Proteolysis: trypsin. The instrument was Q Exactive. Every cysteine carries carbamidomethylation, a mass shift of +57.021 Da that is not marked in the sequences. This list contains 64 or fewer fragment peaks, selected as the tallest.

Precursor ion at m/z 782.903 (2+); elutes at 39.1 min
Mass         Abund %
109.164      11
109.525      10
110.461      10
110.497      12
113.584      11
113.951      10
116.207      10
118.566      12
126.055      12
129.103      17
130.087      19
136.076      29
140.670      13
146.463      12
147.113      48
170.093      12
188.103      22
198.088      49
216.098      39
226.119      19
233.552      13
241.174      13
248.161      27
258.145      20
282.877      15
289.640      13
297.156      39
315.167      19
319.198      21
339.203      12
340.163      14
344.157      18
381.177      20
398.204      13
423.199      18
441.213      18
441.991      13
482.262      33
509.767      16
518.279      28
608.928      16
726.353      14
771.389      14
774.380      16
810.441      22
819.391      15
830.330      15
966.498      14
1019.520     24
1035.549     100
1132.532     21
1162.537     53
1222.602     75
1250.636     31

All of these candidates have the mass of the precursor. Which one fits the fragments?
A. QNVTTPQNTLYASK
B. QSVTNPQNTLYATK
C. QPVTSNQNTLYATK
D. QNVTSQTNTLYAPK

Answer: B

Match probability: 99%
Assigned peaks: 147.11 = y1 +K | 248.16 = y2 +T | 319.20 = y3 +A | 482.26 = y4 +Y | 810.44 = y7 +NTL | 1035.55 = y9 +PQ | 518.28 = y9^2+ | 1250.64 = y11 +TN | 216.10 = b2 +QS | 315.17 = b3 +V | 129.10 = y1-18 | 130.09 = y1-17 | 509.77 = y9-17^2+ | 198.09 = b2-18 | 297.16 = b3-18 | 398.20 = b4-18 | 188.10 = a2 | 226.12 = int PQ | 340.16 = int NPQ | 344.16 = int QNT | 441.21 = int TNPQ | 136.08 = imm Y